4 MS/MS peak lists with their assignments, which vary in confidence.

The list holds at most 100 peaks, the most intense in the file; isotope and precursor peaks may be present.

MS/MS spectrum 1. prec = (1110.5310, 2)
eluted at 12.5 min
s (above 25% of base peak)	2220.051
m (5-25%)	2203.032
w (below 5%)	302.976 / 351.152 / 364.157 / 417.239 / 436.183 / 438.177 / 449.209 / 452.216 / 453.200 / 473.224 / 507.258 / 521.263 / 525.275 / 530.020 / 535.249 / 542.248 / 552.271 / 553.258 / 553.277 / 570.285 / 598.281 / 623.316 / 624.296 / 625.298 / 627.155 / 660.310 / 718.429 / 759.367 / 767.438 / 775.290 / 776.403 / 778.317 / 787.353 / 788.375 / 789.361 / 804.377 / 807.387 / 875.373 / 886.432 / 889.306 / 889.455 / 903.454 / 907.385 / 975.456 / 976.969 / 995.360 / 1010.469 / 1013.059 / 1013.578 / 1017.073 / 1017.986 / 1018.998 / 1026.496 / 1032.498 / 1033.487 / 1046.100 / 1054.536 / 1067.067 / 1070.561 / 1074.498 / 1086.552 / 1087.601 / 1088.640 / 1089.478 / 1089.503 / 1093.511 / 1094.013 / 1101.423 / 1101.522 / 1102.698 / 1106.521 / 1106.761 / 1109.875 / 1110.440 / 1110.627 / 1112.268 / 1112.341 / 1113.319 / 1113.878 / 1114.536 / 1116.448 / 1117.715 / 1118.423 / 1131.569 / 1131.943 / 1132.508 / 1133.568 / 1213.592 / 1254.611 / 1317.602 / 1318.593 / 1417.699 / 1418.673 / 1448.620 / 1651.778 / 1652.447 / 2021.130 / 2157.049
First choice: QGPTSVAYVEVNNN(-17.03)SM(+15.99)LNVGK
Conf.: 10%
Runners-up: QGPTSVAYVEVN(-17.03)NNSM(+15.99)LNVGK (confidence 10%); QGPTSVAYVEVNN(-17.03)NSM(+15.99)LNVGK (confidence 10%)
Fragment ions, taking the likeliest candidate: 417.239: y4, 975.456: y9, 1089.503: y10, 1317.602: y12, 1017.986: y19++, 570.285: b6, 804.377: b8, 903.454: b9, 1032.498: b10, 1131.569: b11, 453.200: b5-H2O, 552.271: b6-H2O, 553.258: b6-NH3, 623.316: b7-H2O, 624.296: b7-NH3, 787.353: b8-NH3, 886.432: b9-NH3, 1114.536: b11-NH3, 1101.522: prec-H2O++, 2220.051: prec, 625.298: b7-NH3 isotope

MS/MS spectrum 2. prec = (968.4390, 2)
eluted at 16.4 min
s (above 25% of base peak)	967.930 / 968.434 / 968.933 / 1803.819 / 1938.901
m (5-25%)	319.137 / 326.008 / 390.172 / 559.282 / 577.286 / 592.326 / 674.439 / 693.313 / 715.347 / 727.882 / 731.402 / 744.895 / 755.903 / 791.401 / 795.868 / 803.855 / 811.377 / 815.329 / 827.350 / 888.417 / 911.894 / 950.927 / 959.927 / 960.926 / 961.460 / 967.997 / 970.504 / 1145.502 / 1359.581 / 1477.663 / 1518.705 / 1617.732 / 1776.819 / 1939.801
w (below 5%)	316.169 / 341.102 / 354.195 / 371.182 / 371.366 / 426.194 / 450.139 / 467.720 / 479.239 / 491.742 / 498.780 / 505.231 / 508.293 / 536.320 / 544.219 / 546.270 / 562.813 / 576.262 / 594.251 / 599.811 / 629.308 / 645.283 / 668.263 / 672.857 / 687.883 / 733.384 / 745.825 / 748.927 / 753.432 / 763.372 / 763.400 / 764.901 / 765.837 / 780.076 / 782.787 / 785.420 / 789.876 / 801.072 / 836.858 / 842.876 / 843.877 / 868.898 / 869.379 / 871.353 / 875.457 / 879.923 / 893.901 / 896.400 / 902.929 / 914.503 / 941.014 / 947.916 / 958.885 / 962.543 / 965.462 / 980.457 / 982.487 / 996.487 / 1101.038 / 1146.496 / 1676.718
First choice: LSYGGVDVSDKFDYAWN
Conf.: 99%
Formula: C89H122N20O29; Explained intensity: 36%; Order taken from the database: S2-V6, D7-V8, S9-K11, D13-Y14
Fragment ions: 319.137: y2, 390.172: y3, 668.263: y5, 815.329: y6, 1145.502: y9, 1359.581: y11, 911.894: y16++, 577.286: b6, 791.401: b8, 1617.732: b15, 1803.819: b16, 559.282: b6-H2O, 893.901: b16-NH3++, 959.927: prec-NH3++, 968.434: prec++, 968.933: prec++ isotope, 1146.496: y9 isotope

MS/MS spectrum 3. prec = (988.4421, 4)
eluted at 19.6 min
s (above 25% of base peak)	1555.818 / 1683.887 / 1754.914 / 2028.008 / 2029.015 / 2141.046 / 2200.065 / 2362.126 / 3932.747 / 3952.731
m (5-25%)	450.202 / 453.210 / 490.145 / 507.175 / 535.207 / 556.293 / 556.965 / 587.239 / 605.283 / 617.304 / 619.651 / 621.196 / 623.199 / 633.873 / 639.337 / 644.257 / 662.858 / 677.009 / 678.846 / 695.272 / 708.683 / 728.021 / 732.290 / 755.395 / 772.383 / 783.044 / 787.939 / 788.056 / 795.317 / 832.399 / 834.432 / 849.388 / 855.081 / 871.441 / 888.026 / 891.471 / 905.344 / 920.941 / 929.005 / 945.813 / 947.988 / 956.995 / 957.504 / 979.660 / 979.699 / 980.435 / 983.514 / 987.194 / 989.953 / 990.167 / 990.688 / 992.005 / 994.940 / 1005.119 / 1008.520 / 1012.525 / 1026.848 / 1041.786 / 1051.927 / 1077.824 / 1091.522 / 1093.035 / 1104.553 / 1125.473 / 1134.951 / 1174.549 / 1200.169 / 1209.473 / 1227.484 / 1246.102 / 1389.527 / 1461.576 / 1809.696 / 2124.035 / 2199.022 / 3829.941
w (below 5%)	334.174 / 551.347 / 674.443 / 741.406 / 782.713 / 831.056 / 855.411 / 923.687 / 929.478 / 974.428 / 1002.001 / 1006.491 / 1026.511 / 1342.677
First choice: YGLDGVDFDDEYAEYGNN(+0.98)GTAQPNDSSFVHLVTALR
Conf.: 75%
Runners-up: YGLDGVDFDDEYAEYGN(+0.98)NGTAQPNDSSFVHLVTALR (confidence 10%)
Fragment ions, taking the likeliest candidate: 1555.818: y14, 1683.887: y15, 1754.914: y16, 956.995: y18++, 2028.008: y19, 2362.126: y22, 788.056: y22+++, 1246.102: y23++, 831.056: y23+++, 1077.824: y29+++, 334.174: b3, 605.283: b6, 1389.527: b12, 1809.696: b16, 947.988: y18-H2O++, 2124.035: y20-H2O, 1091.522: y21-NH3++, 849.388: b8-H2O, 957.504: y18++ isotope, 2029.015: y19 isotope

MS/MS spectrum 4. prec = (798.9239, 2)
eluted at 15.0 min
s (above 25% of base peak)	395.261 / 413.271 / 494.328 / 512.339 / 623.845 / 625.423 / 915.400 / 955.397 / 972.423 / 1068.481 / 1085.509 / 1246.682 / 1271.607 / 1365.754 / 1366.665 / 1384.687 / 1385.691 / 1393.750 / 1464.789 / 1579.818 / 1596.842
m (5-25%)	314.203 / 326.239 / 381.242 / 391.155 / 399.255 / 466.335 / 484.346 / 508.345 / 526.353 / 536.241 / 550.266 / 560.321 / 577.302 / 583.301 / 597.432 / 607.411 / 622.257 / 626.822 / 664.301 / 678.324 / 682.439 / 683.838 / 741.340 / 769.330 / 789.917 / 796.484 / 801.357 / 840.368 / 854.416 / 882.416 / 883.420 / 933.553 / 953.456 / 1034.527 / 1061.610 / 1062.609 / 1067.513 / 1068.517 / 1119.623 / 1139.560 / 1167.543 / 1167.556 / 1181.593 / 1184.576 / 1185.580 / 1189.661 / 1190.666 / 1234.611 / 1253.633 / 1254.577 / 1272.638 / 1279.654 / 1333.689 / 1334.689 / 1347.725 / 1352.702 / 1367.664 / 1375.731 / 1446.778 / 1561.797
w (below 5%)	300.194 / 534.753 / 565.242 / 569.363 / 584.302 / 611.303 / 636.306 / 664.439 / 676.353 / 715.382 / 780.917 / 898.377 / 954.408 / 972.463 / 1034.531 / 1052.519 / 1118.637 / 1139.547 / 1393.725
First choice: VLLSVLGNHQGAGFAN
Conf.: 99%
Formula: C71H113N21O21; Explained intensity: 74%; Order taken from the database: V1-L2
Fragment ions: 536.241: y6, 664.301: y7, 801.357: y8, 915.400: y9, 972.423: y10, 1085.509: y11, 1184.576: y12, 1271.607: y13, 636.306: y13++, 1384.687: y14, 326.239: b3, 413.271: b4, 512.339: b5, 625.423: b6, 682.439: b7, 796.484: b8, 933.553: b9, 1061.610: b10, 1118.637: b11, 1189.661: b12, 1246.682: b13, 623.845: b13++, 1393.750: b14, 1464.789: b15, 391.155: y4-NH3, 898.377: y9-NH3, 955.397: y10-NH3, 1068.481: y11-NH3, 1167.556: y12-NH3, 1254.577: y13-NH3, 1366.665: y14-H2O, 683.838: y14-H2O++, 395.261: b4-H2O, 494.328: b5-H2O, 607.411: b6-H2O, 664.439: b7-H2O, 1375.731: b14-H2O, 1446.778: b15-H2O, 484.346: a5, 597.432: a6, 1365.754: a14, 789.917: prec-H2O++, 1596.842: prec, 314.203: int(LLS), 1062.609: b10 isotope, 1185.580: y12 isotope, 1190.666: b12 isotope, 1367.664: y14-H2O isotope, 1385.691: y14 isotope

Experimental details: Digestion enzyme: trypsin. How were the spectra acquired? On timsTOF Pro, using CID.